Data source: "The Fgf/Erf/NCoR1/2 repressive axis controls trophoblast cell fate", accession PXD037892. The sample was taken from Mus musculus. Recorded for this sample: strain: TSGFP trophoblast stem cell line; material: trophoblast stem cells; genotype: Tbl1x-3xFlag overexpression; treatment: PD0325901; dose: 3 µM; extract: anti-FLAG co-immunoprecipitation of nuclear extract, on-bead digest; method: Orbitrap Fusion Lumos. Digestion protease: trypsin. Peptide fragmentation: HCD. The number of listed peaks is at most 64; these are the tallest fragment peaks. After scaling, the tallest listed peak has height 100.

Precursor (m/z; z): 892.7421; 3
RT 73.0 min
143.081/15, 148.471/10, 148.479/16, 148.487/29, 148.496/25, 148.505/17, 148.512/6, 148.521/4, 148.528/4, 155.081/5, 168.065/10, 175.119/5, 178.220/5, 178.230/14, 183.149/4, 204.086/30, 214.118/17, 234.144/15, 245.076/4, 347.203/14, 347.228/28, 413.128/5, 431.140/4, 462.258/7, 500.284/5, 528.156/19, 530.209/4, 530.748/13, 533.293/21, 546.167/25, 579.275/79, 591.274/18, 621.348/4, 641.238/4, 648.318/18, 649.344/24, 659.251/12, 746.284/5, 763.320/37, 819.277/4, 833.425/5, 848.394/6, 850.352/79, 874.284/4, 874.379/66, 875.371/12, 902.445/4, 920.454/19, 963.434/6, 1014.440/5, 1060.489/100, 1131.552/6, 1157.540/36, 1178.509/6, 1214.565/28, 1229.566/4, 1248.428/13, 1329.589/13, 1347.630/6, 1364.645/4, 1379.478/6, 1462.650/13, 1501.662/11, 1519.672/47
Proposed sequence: AAAAGLGHPSSPGGSEDGPPISGDEDTAR (0.99)
Mods: none
Theoretical neutral mass: 2675.2059 Da
Precursor mass error: -0.5 ppm
Intensity explained: 57%
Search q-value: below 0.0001
Taxon: Mus musculus
Order not shown by the fragments: A4-H8, P9-S10, P12-G14, S15-E16, G23-D24, E25-D26, T27-A28
Marked peaks: 175.119 y1 +R, 347.203 y3 +TA, 591.274 y5 +ED, 763.320 y7 +GD, 850.352 y8 +S, 963.434 y9 +I, 1060.489 y10 +P, 530.748 y10++, 1157.540 y11 +P, 579.275 y11++, 1214.565 y12 +G, 1329.589 y13 +D, 1014.440 y21++, 143.081 b2 +AA, 214.118 b3 +A, 649.344 b8, 833.425 b10 +PS, 920.454 b11 +S, 1131.552 b14 +PGG, 1347.630 b16 +SE, 1462.650 b17 +D, 1519.672 b18 +G, 902.445 b11-H2O, 1501.662 b18-H2O, 848.394 b20-H2O++, 621.348 a8, 155.081 int. PG, 245.076 int. ED